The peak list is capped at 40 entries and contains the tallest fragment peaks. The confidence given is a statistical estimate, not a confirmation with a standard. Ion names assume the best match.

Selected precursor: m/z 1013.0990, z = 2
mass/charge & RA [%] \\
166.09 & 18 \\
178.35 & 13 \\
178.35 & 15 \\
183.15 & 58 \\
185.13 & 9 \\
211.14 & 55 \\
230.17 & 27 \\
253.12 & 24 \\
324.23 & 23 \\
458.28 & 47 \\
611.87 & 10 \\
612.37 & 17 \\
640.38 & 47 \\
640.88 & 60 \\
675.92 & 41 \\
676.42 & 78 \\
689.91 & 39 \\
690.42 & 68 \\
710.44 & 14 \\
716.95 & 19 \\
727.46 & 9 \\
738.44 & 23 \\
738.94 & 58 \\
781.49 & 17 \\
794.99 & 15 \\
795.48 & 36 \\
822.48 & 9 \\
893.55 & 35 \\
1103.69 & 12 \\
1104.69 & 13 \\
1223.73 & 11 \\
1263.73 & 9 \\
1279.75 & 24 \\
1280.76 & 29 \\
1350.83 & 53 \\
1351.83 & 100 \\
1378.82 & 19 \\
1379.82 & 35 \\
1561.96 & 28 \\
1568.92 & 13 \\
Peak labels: b10^2+i 640.88, a11 1350.83, b10^2 640.38, b2 458.28, b11^2 689.91, b10+i 1280.76, intact tag 230.17, b10 1279.75, y2 253.12, b12^2 738.44, PIL internal 324.23, b11 1378.82, y1 166.09, b13^2 794.99, b4-NH3 710.44, b9^2 611.87, b4 727.46
Best candidate: [TMT6plex]-IDLRPVLGEGVPILASF, secure, 99%
PTMs: a TMT 6/10/11-plex tag on the N-terminus
Error: -1.9 ppm
Cleavages seen: 9 of 16
Neutral mass: 2024.183 Da

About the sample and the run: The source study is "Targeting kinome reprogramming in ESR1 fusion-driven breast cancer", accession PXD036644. Species listed for the study: Homo sapiens and Mus musculus. Experimental condition: material: patient-derived xenograft tumor; clinical group: ER-positive breast cancer; fraction: 04. Digestion enzyme: trypsin. The fragmentation method was HCD, and the measurements were made on LTQ Orbitrap.